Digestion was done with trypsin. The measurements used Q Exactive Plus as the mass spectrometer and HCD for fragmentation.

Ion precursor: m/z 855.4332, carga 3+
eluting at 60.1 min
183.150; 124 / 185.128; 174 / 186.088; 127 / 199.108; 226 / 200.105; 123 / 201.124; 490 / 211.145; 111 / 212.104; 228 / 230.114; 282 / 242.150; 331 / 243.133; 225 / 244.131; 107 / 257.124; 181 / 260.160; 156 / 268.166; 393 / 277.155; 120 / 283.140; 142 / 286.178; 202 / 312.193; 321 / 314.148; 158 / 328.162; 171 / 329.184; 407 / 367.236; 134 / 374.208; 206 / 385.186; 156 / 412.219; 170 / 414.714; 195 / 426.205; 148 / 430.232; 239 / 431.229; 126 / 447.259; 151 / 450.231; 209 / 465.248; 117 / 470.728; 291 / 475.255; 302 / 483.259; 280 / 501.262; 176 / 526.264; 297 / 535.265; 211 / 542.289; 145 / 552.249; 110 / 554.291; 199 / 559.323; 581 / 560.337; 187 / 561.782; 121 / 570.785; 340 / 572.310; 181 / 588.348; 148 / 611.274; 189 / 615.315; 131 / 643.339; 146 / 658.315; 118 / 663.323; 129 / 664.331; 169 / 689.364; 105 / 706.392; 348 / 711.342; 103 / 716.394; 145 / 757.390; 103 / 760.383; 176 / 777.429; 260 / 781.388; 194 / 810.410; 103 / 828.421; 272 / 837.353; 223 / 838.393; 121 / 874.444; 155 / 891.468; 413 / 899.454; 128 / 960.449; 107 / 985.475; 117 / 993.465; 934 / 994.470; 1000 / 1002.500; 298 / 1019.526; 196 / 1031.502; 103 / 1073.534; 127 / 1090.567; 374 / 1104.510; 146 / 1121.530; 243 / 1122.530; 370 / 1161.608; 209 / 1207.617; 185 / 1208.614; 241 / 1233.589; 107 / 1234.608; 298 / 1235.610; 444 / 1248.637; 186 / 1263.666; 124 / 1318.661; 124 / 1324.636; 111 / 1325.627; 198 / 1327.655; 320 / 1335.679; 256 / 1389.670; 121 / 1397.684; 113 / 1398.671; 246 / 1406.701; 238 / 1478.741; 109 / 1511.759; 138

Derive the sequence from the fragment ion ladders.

The 3+ precursor at m/z 855.4332 corresponds to a neutral mass of 2563.278 Da.

Reading from the C-terminal end, the y series starts at water plus a proton (19.018):
y2 260.160: +241.142 = a gap that may be L/I + Q (this step gives no order)
y3 374.208: +114.048 = N
y4 431.229: +57.021 = G
y5 559.323: +128.094 = K
y6 706.392: +147.069 = F
y7 777.429: +71.037 = A
y8 891.468: +114.039 = N
y9 1019.526: +128.058 = Q
y10 1090.567: +71.041 = A
y11 1161.608: +71.041 = A
y12 1248.637: +87.029 = S
y13 1335.679: +87.042 = S
y14 1406.701: +71.022 = A
How far from the last y ion to MH+? 1157.58 = a gap that this step does not resolve

Stepping through the b ions from the N-terminus, beginning from a proton (1.007):
b2 201.124: +200.117 = a gap that may be L/I + S, or T + V (this step gives no order)
b3 329.184: +128.060 = Q
b4 430.232: +101.048 = T
b5 501.262: +71.030 = A
b6 572.310: +71.048 = A
b7 643.339: +71.029 = A
b8 757.390: +114.051 = N
b9 828.421: +71.031 = A
b10 899.454: +71.033 = A

Joining the ladders at b 899.454 and y 1406.701: 259.14 = a gap that may be K + M (this step gives no order)

Reading, N- to C-terminus: <200.117>QTAAANAA<259.14>ASSAAQNAFKGN<241.142> (unresolved stretches are given as masses).

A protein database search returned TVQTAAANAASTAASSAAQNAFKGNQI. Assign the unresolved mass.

200.117 Da is TV, whose residues add up to 200.116.
259.14 Da is STA, whose residues add up to 259.117.
241.142 Da is QI, whose residues add up to 241.143.
Its calculated mass is 2563.263 Da, and the precursor gives 2563.278.

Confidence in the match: firm
Peaks accounted for: y5 559.323, b2 201.124, y8 891.468, b3 329.184, y10 1090.567, y6 706.392, y2-H2O 242.150, y9-NH3 1002.500, int(AAS) 230.114, b5-H2O 483.259, b9 828.421, y7 777.429, y13 1335.679, b4 430.232, y14 1406.701, int(AAS-H2O) 212.104, y2-NH3 243.133, y11 1161.608, y3 374.208, b6-H2O 554.291, y9 1019.526, y16-NH3²⁺ 781.388, y12 1248.637, b6 572.310, int(AAN) 257.124, b5 501.262, int(AAAN) 328.162, b4-H2O 412.219, int(AQN) 314.148, y2 260.160, int(AAQN) 385.186, y8-NH3 874.444, b7 643.339, y5-NH3 542.289, b10 899.454, y10-NH3 1073.534, y4 431.229, y13-NH3 1318.661, y14-NH3 1389.670, int(TAA) 244.131, y6-NH3 689.364, b9-H2O 810.410, b8 757.390